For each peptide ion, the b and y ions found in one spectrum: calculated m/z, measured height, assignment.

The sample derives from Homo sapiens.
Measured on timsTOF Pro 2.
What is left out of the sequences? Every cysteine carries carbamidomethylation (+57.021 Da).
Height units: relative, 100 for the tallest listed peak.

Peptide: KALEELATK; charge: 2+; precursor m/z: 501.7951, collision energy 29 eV
(248.160) 48 = y2+
(313.223) 54 = b3+
(319.198) 34 = y3+
(432.282) 19 = y4+
(442.266) 100 = b4+
(561.324) 50 = y5+
(571.309) 42 = b5+
(684.393) 54 = b6+
(690.367) 99 = y6+
(755.430) 74 = b7+
(803.451) 57 = y7+
(856.477) 69 = b8+
(874.488) 58 = y8+

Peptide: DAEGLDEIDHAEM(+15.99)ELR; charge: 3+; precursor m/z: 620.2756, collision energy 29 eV
(316.114) 68 = b3+
(373.135) 37 = b4+
(451.213) 48 = y7++
(564.281) 46 = y4+
(565.269) 57 = y9++
(629.790) 55 = y10++
(687.304) 78 = y11++
(693.324) 44 = y5+
(730.289) 34 = b7+
(743.846) 46 = y12++
(764.361) 41 = y6+
(772.357) 100 = y13++
(836.878) 58 = y14++
(901.420) 16 = y7+
(1016.447) 31 = y8+
(1295.539) 38 = b12+

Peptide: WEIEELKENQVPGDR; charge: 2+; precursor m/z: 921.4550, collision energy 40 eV
(316.129) 72 = b2+
(429.213) 55 = b3+
(444.220) 71 = y4+
(543.289) 71 = y5+
(687.298) 100 = b5+
(785.390) 22 = y7+
(800.383) 100 = b6+
(914.433) 55 = y8+
(928.477) 41 = b7+
(1057.520) 95 = b8+
(1171.563) 76 = b9+
(1398.690) 93 = b11+
(1413.697) 83 = y12+
(1667.791) 43 = b14+

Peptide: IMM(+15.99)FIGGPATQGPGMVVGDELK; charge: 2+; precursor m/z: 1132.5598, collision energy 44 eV
(389.239) 50 = y3+
(392.167) 59 = b3+
(504.266) 28 = y4+
(539.236) 49 = b4+
(561.288) 100 = y5+
(652.320) 48 = b5+
(660.356) 45 = y6+
(709.341) 78 = b6+
(759.425) 25 = y7+
(766.363) 53 = b7+
(934.453) 43 = b9+
(1035.500) 46 = b10+
(1044.539) 42 = y10+
(1101.561) 43 = y11+
(1163.559) 52 = b11+
(1330.667) 23 = y13+
(1498.757) 45 = y15+
(1612.800) 76 = y17+

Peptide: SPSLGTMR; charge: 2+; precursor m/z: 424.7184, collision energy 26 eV
(272.124) 9 = b3+
(385.208) 10 = b4+
(407.207) 9 = y3+
(442.230) 9 = b5+
(464.229) 26 = y4+
(543.277) 5 = b6+
(577.313) 16 = y5+
(664.345) 100 = y6+
(674.318) 10 = b7+
(761.397) 9 = y7+

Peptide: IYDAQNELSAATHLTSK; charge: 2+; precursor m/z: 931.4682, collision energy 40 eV
(277.155) 83 = b2+
(335.193) 59 = y3+
(392.182) 41 = b3+
(448.277) 51 = y4+
(463.219) 62 = b4+
(585.336) 100 = y5+
(591.277) 77 = b5+
(686.383) 76 = y6+
(705.320) 57 = b6+
(757.420) 64 = y7+
(828.457) 95 = y8+
(834.363) 24 = b7+
(915.489) 97 = y9+
(947.447) 35 = b8+
(1028.573) 36 = y10+
(1034.479) 59 = b9+
(1157.616) 34 = y11+
(1176.553) 24 = b11+
(1271.659) 29 = y12+
(1277.601) 72 = b12+
(1399.718) 12 = y13+
(1414.660) 49 = b13+

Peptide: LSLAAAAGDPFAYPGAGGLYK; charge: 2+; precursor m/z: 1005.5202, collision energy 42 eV
(201.123) 51 = b2+
(314.207) 27 = b3+
(385.245) 64 = b4+
(456.282) 40 = b5+
(527.319) 37 = b6+
(537.303) 40 = y5+
(598.356) 41 = b7+
(608.340) 24 = y6+
(655.377) 40 = b8+
(665.362) 8 = y7+
(762.414) 28 = y8+
(770.404) 30 = b9+
(925.478) 34 = y9+
(996.515) 100 = y10+
(1085.563) 40 = b12+
(1240.636) 46 = y12+
(1248.626) 27 = b13+
(1412.684) 36 = y14+
(1483.722) 11 = y15+
(1554.759) 18 = y16+

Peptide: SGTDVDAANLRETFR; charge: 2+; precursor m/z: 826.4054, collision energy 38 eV
(460.204) 100 = b5+
(552.278) 30 = y4+
(575.231) 28 = b6+
(646.268) 99 = b7+
(717.305) 73 = b8+
(1330.623) 13 = b13+
(1477.692) 57 = b14+

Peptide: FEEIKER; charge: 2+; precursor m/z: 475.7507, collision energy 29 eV
(277.118) 10 = b2+
(304.162) 15 = y2+
(406.161) 18 = b3+
(432.257) 37 = y3+
(545.341) 60 = y4+
(674.383) 100 = y5+
(776.383) 17 = b6+
(803.426) 28 = y6+

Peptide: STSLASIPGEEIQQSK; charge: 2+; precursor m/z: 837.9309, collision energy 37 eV
(234.145) 28 = y2+
(389.203) 13 = b4+
(460.240) 47 = b5+
(490.262) 16 = y4+
(547.272) 27 = b6+
(603.346) 6 = y5+
(660.356) 48 = b7+
(732.389) 42 = y6+
(757.409) 10 = b8+
(814.430) 38 = b9+
(861.431) 10 = y7+
(918.453) 18 = y8+
(943.473) 13 = b10+
(1015.505) 100 = y9+
(1128.589) 11 = y10+
(1185.600) 22 = b12+
(1215.622) 13 = y11+
(1286.659) 14 = y12+
(1441.717) 6 = b14+

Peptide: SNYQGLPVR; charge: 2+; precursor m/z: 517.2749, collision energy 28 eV
(202.082) 12 = b2+
(365.146) 38 = b3+
(371.240) 44 = y3+
(484.324) 9 = y4+
(493.204) 8 = b4+
(541.346) 100 = y5+
(550.226) 10 = b5+
(663.310) 9 = b6+
(669.404) 47 = y6+
(760.362) 5 = b7+
(832.468) 30 = y7+
(859.431) 9 = b8+
(946.510) 4 = y8+

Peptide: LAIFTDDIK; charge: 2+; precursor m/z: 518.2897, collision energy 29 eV
(260.197) 18 = y2+
(298.213) 10 = b3+
(375.224) 14 = y3+
(445.281) 11 = b4+
(490.251) 8 = y4+
(591.298) 48 = y5+
(738.367) 100 = y6+
(776.383) 6 = b7+
(851.451) 59 = y7+
(889.467) 10 = b8+
(922.488) 34 = y8+